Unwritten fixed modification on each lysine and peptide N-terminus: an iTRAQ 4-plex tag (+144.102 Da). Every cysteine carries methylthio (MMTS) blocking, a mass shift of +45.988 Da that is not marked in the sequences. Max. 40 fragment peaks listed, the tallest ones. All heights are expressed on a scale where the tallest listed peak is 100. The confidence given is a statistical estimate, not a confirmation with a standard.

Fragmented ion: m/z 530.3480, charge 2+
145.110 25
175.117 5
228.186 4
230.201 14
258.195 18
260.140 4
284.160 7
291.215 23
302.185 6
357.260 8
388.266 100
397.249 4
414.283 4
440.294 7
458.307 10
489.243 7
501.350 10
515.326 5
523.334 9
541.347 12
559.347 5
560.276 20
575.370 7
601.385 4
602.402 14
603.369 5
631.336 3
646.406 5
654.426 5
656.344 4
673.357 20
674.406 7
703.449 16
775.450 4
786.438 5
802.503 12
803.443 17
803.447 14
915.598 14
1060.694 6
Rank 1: IVTTLPK [confident]
Formula: C44[13C]6H90N10[15N]2O12
Error: -12.1 ppm
Matched intensity: 59%
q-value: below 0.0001
Protein match: Large ribosomal subunit protein bL17 (rplQ, B5EMA0)
Species: Acidithiobacillus ferrooxidans
Order taken from the database: none
Identified fragments:
y_1: 291.22
y_2: 388.27
y_3: 501.35
y_4: 602.40
y_5: 703.45
y_6: 802.50
b_1: 258.20
b_2: 357.26
b_3: 458.31
b_4: 559.35
b_3-H2O: 440.29
b_4-H2O: 541.35
b_5-H2O: 654.43
a_1: 230.20
cleaved tag: 145.11

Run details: Organism: Acidithiobacillus ferrooxidans ATCC 53993. The sample: strain: ATCC 53993; material: cells; itraq mix: control (114), adapted to 100 mM CdSO4 (115), 60 min shock in 75 mM CdSO4 (116). Protease: trypsin. Data were collected on TripleTOF 5600.